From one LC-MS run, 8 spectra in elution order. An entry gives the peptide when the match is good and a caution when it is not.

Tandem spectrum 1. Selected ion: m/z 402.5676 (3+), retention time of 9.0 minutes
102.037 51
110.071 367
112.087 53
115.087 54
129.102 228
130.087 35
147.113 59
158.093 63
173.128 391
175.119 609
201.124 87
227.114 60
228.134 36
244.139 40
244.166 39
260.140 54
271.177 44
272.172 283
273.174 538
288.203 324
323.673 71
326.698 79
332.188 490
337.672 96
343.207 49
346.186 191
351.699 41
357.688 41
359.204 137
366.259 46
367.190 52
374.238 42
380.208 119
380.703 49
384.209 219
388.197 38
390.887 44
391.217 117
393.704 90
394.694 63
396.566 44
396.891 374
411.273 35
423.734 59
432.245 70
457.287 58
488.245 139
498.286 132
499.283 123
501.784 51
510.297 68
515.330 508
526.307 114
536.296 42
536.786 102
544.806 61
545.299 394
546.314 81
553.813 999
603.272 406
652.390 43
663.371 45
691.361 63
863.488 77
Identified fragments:
| m/z | ion |
|---|---|
| 175.119 | y1 |
| 288.203 | y2 |
| 515.330 | y4 |
| 652.390 | y5 |
| 326.698 | y5^2+ |
| 863.488 | y7 |
| 432.245 | y7^2+ |
| 510.297 | y8^2+ |
| 553.813 | y9^2+ |
| 343.207 | b3 |
| 691.361 | b6 |
| 346.186 | b6^2+ |
| 158.093 | y1-NH3 |
| 271.177 | y2-NH3 |
| 423.734 | y7-NH3^2+ |
| 501.784 | y8-NH3^2+ |
| 544.806 | y9-H2O^2+ |
| 545.299 | y9-NH3^2+ |
| 536.296 | b5-H2O |
| 337.672 | b6-NH3^2+ |
| 394.694 | b7-NH3^2+ |
| 663.371 | a6 |
| 396.566 | prec-H2O^3+ |
| 396.891 | prec-NH3^3+ |
| 228.134 | int NL |
| 244.139 | int SR |
| 110.071 | H immonium |
| 112.087 | R-NH3 immonium |
ID: VSRPNHNLIR, probability 0.99
Precursor error: +1.7 ppm | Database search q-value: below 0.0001 | Protein match: Aminoglycoside phosphotransferase (Amuc_0729, B2UQ31) | Residues: 344-353

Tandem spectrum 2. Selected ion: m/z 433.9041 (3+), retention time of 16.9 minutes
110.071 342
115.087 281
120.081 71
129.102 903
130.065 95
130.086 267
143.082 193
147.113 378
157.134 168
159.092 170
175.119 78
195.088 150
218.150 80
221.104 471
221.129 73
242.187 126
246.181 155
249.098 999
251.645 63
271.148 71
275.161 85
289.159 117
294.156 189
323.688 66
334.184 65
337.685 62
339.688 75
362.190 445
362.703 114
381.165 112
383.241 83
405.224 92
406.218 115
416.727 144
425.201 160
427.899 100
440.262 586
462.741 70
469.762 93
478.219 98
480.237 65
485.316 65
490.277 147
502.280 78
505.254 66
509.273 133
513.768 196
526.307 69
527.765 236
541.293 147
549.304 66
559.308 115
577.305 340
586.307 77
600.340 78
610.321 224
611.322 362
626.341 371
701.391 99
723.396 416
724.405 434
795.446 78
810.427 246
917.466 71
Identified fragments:
| m/z | ion |
|---|---|
| 147.113 | y1 |
| 246.181 | y2 |
| 383.241 | y3 |
| 440.262 | y4 |
| 626.341 | y5 |
| 723.396 | y6 |
| 810.427 | y7 |
| 469.762 | y8^2+ |
| 526.307 | y9^2+ |
| 249.098 | b2 |
| 490.277 | b4 |
| 577.305 | b5 |
| 289.159 | b5^2+ |
| 337.685 | b6^2+ |
| 917.466 | b8 |
| 527.765 | b9^2+ |
| 129.102 | y1-H2O |
| 130.086 | y1-NH3 |
| 221.104 | a2 |
| 334.184 | a3 |
| 427.899 | prec-H2O^3+ |
| 195.088 | int GH |
| 242.187 | int LK |
| 294.156 | int GHV |
| 381.165 | int WGH |
| 478.219 | int PWGH |
| 480.237 | int WGHV |
| 110.071 | H immonium |
| 159.092 | W immonium |
ID: (-17.03)-QHLKSPWGHVK, probability 0.99
Precursor error: +1.6 ppm | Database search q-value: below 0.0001 | Protein match: Large ribosomal subunit protein uL2 (rplB, B2UMT7) | Residues: 246-256

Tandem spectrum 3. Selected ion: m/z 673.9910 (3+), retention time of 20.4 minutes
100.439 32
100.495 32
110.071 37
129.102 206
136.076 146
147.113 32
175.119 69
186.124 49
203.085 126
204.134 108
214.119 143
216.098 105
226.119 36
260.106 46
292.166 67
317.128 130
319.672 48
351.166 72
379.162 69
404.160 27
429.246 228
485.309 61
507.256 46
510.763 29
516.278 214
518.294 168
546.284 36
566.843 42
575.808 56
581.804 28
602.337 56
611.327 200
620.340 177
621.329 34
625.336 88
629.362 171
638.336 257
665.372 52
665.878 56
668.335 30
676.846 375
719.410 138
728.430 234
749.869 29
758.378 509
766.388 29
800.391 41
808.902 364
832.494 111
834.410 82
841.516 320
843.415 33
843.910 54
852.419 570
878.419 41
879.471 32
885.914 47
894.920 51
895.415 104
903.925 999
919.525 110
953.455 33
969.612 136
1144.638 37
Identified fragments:
| m/z | ion |
|---|---|
| 175.119 | y1 |
| 638.336 | y6 |
| 319.672 | y6^2+ |
| 766.388 | y7 |
| 518.294 | y9^2+ |
| 575.808 | y10^2+ |
| 611.327 | y11^2+ |
| 676.846 | y12^2+ |
| 758.378 | y13^2+ |
| 808.902 | y14^2+ |
| 852.419 | y15^2+ |
| 903.925 | y16^2+ |
| 953.455 | y17^2+ |
| 214.119 | b3 |
| 317.128 | b4 |
| 404.160 | b5 |
| 668.335 | y12-NH3^2+ |
| 749.869 | y13-NH3^2+ |
| 800.391 | y14-NH3^2+ |
| 843.415 | y15-H2O^2+ |
| 843.910 | y15-NH3^2+ |
| 894.920 | y16-H2O^2+ |
| 895.415 | y16-NH3^2+ |
| 186.124 | a3 |
| 203.085 | int VC |
| 226.119 | int QP |
| 260.106 | int GVC |
| 110.071 | H immonium |
| 136.076 | Y immonium |
ID: GGVCSTYMADRLQPGHTAR, probability 0.99
Precursor error: +4.8 ppm | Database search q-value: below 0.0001 | Protein match: assimilatory sulfite reductase (NADPH) (Amuc_0631, B2UPJ1) | Residues: 196-214
Probably mixed in: SGAYKLVISPQGK (2+, m/z 674.39): y1 147.113, y2 204.134, b3 216.098, b4 379.162, y4 429.246, b5 507.256, y5 516.278, b6 620.340, y6 629.362, b7 719.410, y7 728.430, b8 832.494, y8 841.516, b9 919.525, y9 969.612, b11 1144.638

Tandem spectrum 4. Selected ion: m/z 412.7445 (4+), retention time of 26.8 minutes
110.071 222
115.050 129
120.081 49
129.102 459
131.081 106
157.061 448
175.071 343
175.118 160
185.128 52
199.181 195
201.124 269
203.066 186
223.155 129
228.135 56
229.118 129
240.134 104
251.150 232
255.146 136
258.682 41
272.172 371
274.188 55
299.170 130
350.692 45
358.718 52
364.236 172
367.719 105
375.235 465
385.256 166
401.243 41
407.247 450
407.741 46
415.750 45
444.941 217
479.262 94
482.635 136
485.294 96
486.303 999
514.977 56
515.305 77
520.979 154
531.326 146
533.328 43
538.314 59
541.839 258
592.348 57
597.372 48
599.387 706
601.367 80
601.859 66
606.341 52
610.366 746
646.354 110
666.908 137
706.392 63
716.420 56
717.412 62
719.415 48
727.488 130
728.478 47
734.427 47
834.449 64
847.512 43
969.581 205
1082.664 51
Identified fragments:
| m/z | ion |
|---|---|
| 175.118 | y1 |
| 272.172 | y2 |
| 385.256 | y3 |
| 486.303 | y4 |
| 599.387 | y5 |
| 727.488 | y6 |
| 969.581 | y8 |
| 485.294 | y8^2+ |
| 1082.664 | y9 |
| 541.839 | y9^2+ |
| 610.366 | y10^2+ |
| 407.247 | y10^3+ |
| 666.908 | y11^2+ |
| 444.941 | y11^3+ |
| 482.635 | y12^3+ |
| 520.979 | y13^3+ |
| 203.066 | b2 |
| 255.146 | y2-NH3 |
| 533.328 | y9-NH3^2+ |
| 601.367 | y10-H2O^2+ |
| 601.859 | y10-NH3^2+ |
| 175.071 | a2 |
| 201.124 | int DL-CO |
| 223.155 | int IH-CO |
| 228.135 | int IN |
| 229.118 | int DL |
| 251.150 | int IH |
| 364.236 | int LIH |
| 479.262 | int DLIH |
| 110.071 | H immonium |
ID: SDLIHINQKLTIPR, probability 0.99
Precursor error: +1.3 ppm | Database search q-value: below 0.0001 | Protein match: Peptidoglycan-binding LysM (Amuc_0821, B2UQB9) | Residues: 149-162

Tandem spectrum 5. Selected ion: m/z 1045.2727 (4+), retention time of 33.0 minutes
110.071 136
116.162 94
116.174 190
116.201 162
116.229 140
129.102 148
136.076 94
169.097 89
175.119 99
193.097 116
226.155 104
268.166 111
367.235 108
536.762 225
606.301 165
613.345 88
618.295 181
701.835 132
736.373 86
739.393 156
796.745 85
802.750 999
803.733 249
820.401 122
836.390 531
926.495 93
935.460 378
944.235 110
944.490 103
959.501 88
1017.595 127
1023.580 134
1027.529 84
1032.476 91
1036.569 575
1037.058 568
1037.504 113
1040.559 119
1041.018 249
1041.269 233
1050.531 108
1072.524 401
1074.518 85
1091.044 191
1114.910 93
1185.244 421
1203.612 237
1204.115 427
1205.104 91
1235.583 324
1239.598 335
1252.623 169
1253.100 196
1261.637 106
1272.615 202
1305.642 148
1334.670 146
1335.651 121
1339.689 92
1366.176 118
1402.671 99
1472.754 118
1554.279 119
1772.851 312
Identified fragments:
| m/z | ion |
|---|---|
| 175.119 | y1 |
| 606.301 | y5 |
| 836.390 | y7 |
| 935.460 | y8 |
| 1072.524 | y9 |
| 536.762 | y9^2+ |
| 1235.583 | y10 |
| 618.295 | y10^2+ |
| 1334.670 | y11 |
| 1091.044 | y19^2+ |
| 1203.612 | y21^2+ |
| 802.750 | y21^3+ |
| 820.401 | b8 |
| 1032.476 | b10 |
| 1402.671 | b13 |
| 701.835 | b13^2+ |
| 1772.851 | b17 |
| 1252.623 | b24^2+ |
| 1366.176 | b26^2+ |
| 1114.910 | b31^3+ |
| 193.097 | a2 |
| 1041.018 | prec-NH3^4+ |
| 226.155 | int PK |
| 110.071 | H immonium |
| 136.076 | Y immonium |
| 1041.269 | prec-NH3^4+ iso1 |
| 1204.115 | y21^2+ iso1 |
ID: GYADASVRPDIQEVGVDPKTGYGQINIVYHVTEGNPYR, probability 0.90
Precursor error: +2.7 ppm | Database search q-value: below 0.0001 | Protein match: Outer membrane protein assembly factor BamA (Amuc_1053, B2UQZ4) | Residues: 361-398

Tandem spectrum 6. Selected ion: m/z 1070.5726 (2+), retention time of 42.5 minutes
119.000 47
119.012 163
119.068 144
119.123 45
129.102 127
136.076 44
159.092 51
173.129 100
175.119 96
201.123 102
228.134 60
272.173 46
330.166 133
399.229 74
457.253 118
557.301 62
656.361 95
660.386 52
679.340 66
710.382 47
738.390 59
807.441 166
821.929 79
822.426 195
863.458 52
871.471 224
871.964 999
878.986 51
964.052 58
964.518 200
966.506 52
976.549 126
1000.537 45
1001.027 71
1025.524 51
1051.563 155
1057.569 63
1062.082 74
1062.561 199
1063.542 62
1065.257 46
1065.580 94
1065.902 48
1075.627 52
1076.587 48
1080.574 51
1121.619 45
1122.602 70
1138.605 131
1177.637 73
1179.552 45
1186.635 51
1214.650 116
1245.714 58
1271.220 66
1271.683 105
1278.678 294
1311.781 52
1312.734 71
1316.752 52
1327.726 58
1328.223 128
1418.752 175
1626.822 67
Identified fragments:
| m/z | ion |
|---|---|
| 175.119 | y1 |
| 964.518 | y7 |
| 821.929 | y14^2+ |
| 871.471 | y15^2+ |
| 399.229 | b4 |
| 1062.082 | prec-NH3^2+ |
| 136.076 | Y immonium |
| 159.092 | W immonium |
ID: LGLDVPAPNLADWQRYVGR, probability 0.60
Probably mixed in: SLELNVPEGIGLSGEKGIPAQAPFPGPYFVK (3+, m/z 1071.25): b2 201.123, b3 330.166, y7 807.441, y9 1051.563, y10 1122.602, y13 1418.752

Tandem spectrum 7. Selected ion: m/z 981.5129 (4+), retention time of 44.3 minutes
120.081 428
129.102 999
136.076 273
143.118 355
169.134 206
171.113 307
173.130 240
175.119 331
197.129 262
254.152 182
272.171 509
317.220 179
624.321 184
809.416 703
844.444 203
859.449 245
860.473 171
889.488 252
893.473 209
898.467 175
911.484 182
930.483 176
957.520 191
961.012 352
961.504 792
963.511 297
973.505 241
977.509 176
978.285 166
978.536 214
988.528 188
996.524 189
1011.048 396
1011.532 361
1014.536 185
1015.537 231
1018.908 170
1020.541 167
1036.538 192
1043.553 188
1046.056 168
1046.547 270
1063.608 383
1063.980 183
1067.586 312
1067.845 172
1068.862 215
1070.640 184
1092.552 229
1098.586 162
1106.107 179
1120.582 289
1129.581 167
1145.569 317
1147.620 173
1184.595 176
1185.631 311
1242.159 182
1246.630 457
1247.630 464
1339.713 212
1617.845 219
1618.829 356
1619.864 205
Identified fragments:
| m/z | ion |
|---|---|
| 317.220 | y3 |
| 1617.845 | y14 |
| 809.416 | y14^2+ |
| 961.012 | y17^2+ |
| 1120.582 | y20^2+ |
| 1184.595 | y21^2+ |
| 844.444 | b7 |
| 957.520 | b8 |
| 1014.536 | b9 |
| 1145.569 | b10 |
| 1246.630 | b11 |
| 129.102 | y1-H2O |
| 996.524 | b9-H2O |
| 120.081 | F immonium |
| 136.076 | Y immonium |
| 1015.537 | b9 iso1 |
| 1247.630 | b11 iso1 |
ID: IVSRMEQLGMTPVLQGYVGFVPSDFQENVRIDGLK, probability 0.90
Precursor error: +2.6 ppm | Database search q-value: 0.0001 | Protein match: Alpha-N-acetylglucosaminidase (Amuc_1220, B2URG0) | Residues: 223-257

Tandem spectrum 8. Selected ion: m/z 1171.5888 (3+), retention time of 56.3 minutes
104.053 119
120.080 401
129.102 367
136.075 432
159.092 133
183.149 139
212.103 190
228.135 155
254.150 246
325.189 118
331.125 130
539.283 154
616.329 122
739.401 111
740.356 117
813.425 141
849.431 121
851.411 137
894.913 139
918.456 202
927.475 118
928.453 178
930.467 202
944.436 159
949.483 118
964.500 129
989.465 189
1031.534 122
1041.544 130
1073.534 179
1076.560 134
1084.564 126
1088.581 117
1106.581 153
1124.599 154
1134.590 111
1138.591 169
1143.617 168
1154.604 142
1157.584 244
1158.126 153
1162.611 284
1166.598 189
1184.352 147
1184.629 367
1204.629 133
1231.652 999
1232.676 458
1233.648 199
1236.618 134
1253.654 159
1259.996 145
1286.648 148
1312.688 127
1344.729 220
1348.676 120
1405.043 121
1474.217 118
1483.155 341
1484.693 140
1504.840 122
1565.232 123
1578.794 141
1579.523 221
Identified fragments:
| m/z | ion |
|---|---|
| 851.411 | y7 |
| 964.500 | y8 |
| 1134.590 | y10 |
| 1231.652 | y11 |
| 616.329 | y11^2+ |
| 1344.729 | y12 |
| 1073.534 | b9 |
| 1236.618 | b10 |
| 740.356 | b13^2+ |
| 918.456 | b17-H2O^2+ |
| 228.135 | int AGV |
| 104.053 | M immonium |
| 120.080 | F immonium |
| 136.075 | Y immonium |
ID: TTLEQRMNVYGADFAGVDSLLPAVLMTEMIAR, probability 0.90
Precursor error: -1.9 ppm | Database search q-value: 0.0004 | Protein match: Metal dependent phosphohydrolase (Amuc_0937, B2UQN4) | Residues: 262-293

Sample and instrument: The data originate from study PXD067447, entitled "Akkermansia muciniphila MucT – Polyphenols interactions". The sample was obtained from Akkermansia muciniphila ATCC BAA-835. Protein digestion was performed with trypsin. Acquired on Orbitrap Exploris 480 with HCD.